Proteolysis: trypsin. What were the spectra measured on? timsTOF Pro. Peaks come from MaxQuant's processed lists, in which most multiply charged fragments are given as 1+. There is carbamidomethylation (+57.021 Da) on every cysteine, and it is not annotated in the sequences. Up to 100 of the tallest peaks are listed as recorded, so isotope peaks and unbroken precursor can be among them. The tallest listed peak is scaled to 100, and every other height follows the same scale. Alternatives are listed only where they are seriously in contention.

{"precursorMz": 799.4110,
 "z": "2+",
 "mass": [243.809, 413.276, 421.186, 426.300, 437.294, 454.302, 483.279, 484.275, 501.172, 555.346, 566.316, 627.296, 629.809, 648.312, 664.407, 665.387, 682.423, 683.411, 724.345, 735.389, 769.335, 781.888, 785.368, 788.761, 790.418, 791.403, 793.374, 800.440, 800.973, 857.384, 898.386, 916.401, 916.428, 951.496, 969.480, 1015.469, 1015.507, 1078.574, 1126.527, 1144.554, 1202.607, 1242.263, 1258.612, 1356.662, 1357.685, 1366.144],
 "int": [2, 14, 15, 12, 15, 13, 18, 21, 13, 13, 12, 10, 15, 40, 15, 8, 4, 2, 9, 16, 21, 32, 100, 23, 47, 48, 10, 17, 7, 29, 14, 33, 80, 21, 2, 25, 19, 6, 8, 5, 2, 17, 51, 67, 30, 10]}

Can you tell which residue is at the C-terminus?
Arginine (R).

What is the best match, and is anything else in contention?
QLVLEVMHNLMDR
Probability correct: 99%

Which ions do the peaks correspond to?
y3 at 421.186; y5 at 648.312; y6 at 785.368; y7 at 916.401; y8 at 1015.469; y11 at 1356.662; y12^2 at 735.389; b4 at 454.302; b6 at 682.423; y7-H2O at 898.386; y9-H2O at 1126.527; b5-NH3 at 566.316; b6-H2O at 664.407; b6-NH3 at 665.387; prec-H2O^2 at 790.418